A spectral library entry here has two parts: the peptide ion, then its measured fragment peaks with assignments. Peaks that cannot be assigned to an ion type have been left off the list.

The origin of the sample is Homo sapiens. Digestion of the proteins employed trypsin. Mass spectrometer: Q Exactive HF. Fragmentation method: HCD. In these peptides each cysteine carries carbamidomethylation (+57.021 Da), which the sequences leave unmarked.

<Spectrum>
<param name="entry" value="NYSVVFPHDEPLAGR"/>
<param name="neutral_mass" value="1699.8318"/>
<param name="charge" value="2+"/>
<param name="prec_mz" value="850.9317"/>
<mz>992.510 991.502 926.446 175.120 1138.578 278.114 446.203 347.136 120.082 136.077 250.120 642.364 1237.642 496.759 513.325 842.409 496.256 757.376 447.727 464.216 365.143 894.441</mz>
<intensity>100 98 53 46 42 39 36 35 34 28 27 27 23 22 21 19 19 17 15 14 13 13</intensity>
<ann>"y9 isotope" "y9" "b8-H2O" "y1" "y10" "b2" "b4-H2O" "b3-H2O" "F immonium" "Y immonium" "a2" "y6" "y11" "y9²⁺ isotope" "y5" "precursor-NH3²⁺" "y9²⁺" "y7" "y8²⁺" "b4" "b3" "y8"</ann>
</Spectrum>
Confidence: secure, 99%

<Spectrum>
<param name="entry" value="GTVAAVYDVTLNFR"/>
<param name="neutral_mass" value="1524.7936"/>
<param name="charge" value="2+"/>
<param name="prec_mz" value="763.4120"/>
<mz>1027.524 1126.595 120.081 1197.633 749.432 864.459 240.136 382.213 175.120 136.077 258.148 329.182 650.359 400.220 1268.660 143.119 171.113 201.123 242.151 187.145 173.129 311.173 436.235 481.273 372.225 215.138 1109.557 197.128</mz>
<intensity>100 56 43 43 39 39 39 38 36 25 24 23 23 23 20 19 14 13 13 12 12 11 11 11 10 9 9 9</intensity>
<ann>"y8" "y9" "F immonium" "y10" "y6" "y7" "b3-H2O" "b5-H2O" "y1" "Y immonium" "b3" "b4" "y5" "b5" "y11" "internal VA-CO" "internal VA" "internal TV" "internal VAA" "internal TL-CO" "internal TV-CO" "b4-H2O" "y3" "b6-H2O" "a5" "internal TL" "y9-NH3" "internal TL-H2O"</ann>
</Spectrum>
Confidence: secure, 99%

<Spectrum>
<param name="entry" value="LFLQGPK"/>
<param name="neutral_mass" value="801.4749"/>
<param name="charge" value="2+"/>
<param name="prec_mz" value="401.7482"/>
<mz>86.097 70.066 120.081 542.330 129.103 84.082 233.166 84.045 689.404 301.190 101.072 147.114 244.167 261.161 130.087 429.251</mz>
<intensity>100 41 23 13 11 10 10 8 8 7 4 4 3 3 3 2</intensity>
<ann>"L/I immonium" "P immonium" "F immonium" "y5" "y1-H2O" "K-NH3 immonium" "a2" "Q-NH3 immonium" "y6" "y3" "Q immonium" "y1" "y2" "b2" "y1-NH3" "y4"</ann>
</Spectrum>
Confidence: secure, 99%

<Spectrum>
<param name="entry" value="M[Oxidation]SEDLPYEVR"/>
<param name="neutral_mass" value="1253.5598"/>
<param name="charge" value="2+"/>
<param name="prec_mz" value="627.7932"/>
<mz>663.345 136.076 175.120 776.434 274.188 235.075 1020.502 102.055 479.148 158.093 207.078</mz>
<intensity>100 62 51 26 16 16 14 12 12 9 9</intensity>
<ann>"y5" "Y immonium" "y1" "y6" "y2" "b2" "y8" "E immonium" "b4" "y1-NH3" "a2"</ann>
</Spectrum>
Confidence: secure, 98%